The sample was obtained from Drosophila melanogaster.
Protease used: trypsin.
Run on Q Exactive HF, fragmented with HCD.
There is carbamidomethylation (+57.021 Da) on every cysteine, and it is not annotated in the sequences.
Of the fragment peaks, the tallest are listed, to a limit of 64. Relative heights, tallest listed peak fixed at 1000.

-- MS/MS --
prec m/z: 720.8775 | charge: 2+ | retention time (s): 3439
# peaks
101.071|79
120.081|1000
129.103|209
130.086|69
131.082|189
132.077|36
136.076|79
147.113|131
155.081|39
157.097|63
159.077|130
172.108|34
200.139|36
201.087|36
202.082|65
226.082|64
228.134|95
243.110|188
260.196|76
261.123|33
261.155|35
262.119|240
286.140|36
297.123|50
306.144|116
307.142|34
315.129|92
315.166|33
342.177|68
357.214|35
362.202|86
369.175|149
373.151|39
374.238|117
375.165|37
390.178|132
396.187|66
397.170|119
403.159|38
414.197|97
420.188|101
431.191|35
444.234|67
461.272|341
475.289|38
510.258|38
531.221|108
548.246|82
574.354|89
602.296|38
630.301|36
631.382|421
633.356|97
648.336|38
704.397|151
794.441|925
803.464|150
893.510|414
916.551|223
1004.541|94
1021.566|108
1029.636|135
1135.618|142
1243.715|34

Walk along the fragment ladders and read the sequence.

Taking the precursor at m/z 720.8775 with its charge of 2+, we get a neutral mass of 1439.740 Da.

Start at 19.018 (water plus a proton) and follow the y series from the C-terminus:
y1 147.113: +128.095 = K
y2 260.196: +113.083 = L/I
y3 374.238: +114.042 = N
y4 461.272: +87.034 = S
y5 574.354: +113.082 = L/I
y6 631.382: +57.028 = G
y7 794.441: +163.059 = Y
y8 893.510: +99.069 = V
y9 1021.566: +128.056 = Q
y10 1135.618: +114.052 = N
The last y ion falls 305.13 short of MH+, which corresponds to a gap that this step does not resolve

Reading from the N-terminal end, the b series starts at a proton (1.007):
b2 159.077: +158.070 = a gap that may be A + S, or G + T (this step gives no order)
b3 306.144: +147.067 = F
b4 420.188: +114.044 = N
b5 548.246: +128.058 = Q

Reading, N- to C-terminus: [158.070]FNQVYGLSNLK (unresolved stretches are given as masses). Any L could be I.

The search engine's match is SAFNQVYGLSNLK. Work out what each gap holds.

SA accounts for the 158.070 gap (calc. 158.069).
The whole peptide comes to 1439.741 Da, against 1439.740 measured.

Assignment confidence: 0.99
Peak assignments: 101.071 (Imm-Q); 120.081 (Imm-F); 129.103 (y1-H2O); 130.086 (y1-NH3); 131.082 (a2); 136.076 (Imm-Y); 147.113 (y1); 159.077 (b2); 200.139 (int. QV-CO); 202.082 (int. SN); 228.134 (int. QV); 243.110 (int. NQ); 260.196 (y2); 262.119 (int. FN); 306.144 (b3); 315.166 (int. LSN); 342.177 (int. NQV); 357.214 (y3-NH3); 374.238 (y3); 390.178 (int. FNQ); 403.159 (b4-NH3); 420.188 (b4); 461.272 (y4); 531.221 (b5-NH3); 548.246 (b5); 574.354 (y5); 631.382 (y6); 794.441 (y7); 893.510 (y8); 1004.541 (y9-NH3); 1021.566 (y9); 1135.618 (y10)